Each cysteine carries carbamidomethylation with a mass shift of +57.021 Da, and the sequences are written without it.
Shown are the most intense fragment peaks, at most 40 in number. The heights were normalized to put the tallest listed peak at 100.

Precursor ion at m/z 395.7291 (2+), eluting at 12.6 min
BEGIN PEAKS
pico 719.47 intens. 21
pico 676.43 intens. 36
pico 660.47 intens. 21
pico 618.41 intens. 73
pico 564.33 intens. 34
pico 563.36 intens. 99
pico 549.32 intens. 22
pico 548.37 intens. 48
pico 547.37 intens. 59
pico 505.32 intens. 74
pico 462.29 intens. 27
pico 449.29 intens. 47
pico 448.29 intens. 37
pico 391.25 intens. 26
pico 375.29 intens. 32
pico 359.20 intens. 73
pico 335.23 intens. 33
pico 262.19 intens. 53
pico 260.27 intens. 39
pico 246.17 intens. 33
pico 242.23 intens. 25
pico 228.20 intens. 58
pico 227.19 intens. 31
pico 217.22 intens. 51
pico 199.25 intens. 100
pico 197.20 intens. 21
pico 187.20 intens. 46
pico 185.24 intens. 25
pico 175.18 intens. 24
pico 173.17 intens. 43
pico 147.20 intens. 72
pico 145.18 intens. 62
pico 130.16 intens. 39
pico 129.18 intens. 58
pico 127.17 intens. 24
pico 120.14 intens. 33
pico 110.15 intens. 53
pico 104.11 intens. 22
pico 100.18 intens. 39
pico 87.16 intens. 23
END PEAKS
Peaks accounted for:
ion	m/z
imm. M	104.11
y1-H2O	129.18
a2	145.18
y1	147.20
b2	173.17
y2-H2O	242.23
y2	260.27
y3	391.25
y4	505.32
y5	618.41
y6	719.47
Leading candidate: ATINMIK
Certainty: 99%
Modified residues: none
Elemental formula: C34H63N9O10S
Monoisotopic mass: 789.4419 Da
Explained intensity: 30%
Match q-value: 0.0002
Source protein: Aspartate carbamoyltransferase regulatory chain (pyrI, A9A2Q6)
Observed mass: 789.444 Da
Order not fixed by the main ion series: none

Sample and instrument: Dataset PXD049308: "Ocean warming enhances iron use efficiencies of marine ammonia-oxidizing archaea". Species: Nitrosopumilus maritimus SCM1. Sample conditions: strain: SCM1; material: whole cells; medium: trace metal clean medium with 1 mM ammonia. Digestion protease: trypsin. MS instrument: Orbitrap Fusion. Fragment masses are of low resolution, good to about 0.5 m/z.